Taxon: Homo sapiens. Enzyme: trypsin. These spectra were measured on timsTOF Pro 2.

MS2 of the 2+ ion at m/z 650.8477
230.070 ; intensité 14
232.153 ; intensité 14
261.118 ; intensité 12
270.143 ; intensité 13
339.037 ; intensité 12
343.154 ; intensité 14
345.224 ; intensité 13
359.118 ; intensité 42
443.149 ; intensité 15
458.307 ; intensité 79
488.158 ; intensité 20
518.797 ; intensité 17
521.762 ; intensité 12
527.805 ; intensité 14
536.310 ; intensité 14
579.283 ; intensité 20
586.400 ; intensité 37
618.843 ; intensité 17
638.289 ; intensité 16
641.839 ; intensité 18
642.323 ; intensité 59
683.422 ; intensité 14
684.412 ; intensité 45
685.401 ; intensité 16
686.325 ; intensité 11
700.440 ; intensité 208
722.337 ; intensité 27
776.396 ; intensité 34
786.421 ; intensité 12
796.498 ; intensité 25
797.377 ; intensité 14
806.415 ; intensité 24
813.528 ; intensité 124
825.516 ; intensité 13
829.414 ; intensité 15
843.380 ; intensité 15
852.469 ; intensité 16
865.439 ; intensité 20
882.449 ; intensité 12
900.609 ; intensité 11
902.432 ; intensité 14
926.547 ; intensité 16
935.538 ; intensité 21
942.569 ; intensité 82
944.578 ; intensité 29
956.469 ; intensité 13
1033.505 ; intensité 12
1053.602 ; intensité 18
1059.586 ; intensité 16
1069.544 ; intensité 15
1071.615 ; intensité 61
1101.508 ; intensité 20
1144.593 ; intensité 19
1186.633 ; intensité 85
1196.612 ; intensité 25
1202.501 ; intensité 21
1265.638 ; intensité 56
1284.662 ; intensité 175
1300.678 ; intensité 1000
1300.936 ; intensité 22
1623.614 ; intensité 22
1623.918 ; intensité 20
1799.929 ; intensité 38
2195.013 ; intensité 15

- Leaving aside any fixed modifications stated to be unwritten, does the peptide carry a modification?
  No.

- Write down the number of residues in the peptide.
  A total of 11 residues.

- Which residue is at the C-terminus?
  R = arginine.

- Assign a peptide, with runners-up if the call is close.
  NDEELNKLLGR, probability 99%

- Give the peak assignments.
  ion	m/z
y3	345.224
b3	359.118
y4	458.307
b4	488.158
y9-NH3++	527.805
y9++	536.310
y5	586.400
prec-H2O++	641.839
prec-NH3++	642.323
y6-NH3	683.422
y6	700.440
y7-NH3	796.498
y7	813.528
b7	843.380
y8	942.569
b8	956.469
y9-H2O	1053.602
b9	1069.544
y9	1071.615
y10	1186.633
prec	1300.678

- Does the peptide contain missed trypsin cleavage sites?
  The sequence shows 1: after K7.

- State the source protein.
  Histone H2A type 1-B/E (H2AC4, P04908), residues 90 to 100; the same sequence is also encoded elsewhere (other genes: 2).

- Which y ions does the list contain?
  y3, y4, y5, y6, y7, y8, y9 and y10.

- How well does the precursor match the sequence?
  Taking 650.8464 as the calculated m/z, the error equals +2.0 ppm.